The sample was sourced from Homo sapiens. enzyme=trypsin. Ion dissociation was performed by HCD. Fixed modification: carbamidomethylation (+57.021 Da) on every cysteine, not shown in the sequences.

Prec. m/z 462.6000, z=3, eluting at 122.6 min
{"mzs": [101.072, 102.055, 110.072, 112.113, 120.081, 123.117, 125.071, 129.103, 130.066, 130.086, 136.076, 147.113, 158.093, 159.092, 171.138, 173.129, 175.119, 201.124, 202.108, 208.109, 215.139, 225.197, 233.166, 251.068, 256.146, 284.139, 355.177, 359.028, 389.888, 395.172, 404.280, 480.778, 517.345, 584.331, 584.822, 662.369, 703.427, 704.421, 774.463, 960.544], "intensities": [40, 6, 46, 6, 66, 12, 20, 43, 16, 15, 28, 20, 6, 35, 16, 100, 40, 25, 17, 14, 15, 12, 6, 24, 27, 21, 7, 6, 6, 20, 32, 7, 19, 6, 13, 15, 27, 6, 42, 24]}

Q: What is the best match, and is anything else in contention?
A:
#1 SLQPWAWTLKR, good, 90%

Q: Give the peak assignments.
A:
Q immonium: 101.07
y1-NH3: 158.09
W immonium: 159.09
a2: 173.13
y1: 175.12
b2: 201.12
int. PWA: 355.18
y7²⁺: 480.78
y4: 517.35
y9-H2O²⁺: 584.33
y9-NH3²⁺: 584.82
y5: 703.43
y6: 774.46
y7: 960.54

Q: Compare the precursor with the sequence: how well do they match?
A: The calculated m/z equals 462.5945; accordingly, the error equals +12.0 ppm.

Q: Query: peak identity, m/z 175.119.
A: The peak at m/z 175.119 is the ion y1, which here means the last residue (R), charge 1+.

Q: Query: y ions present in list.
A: y1, y4, y5, y6 and y7.

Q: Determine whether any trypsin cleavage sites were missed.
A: n = 1; after K10.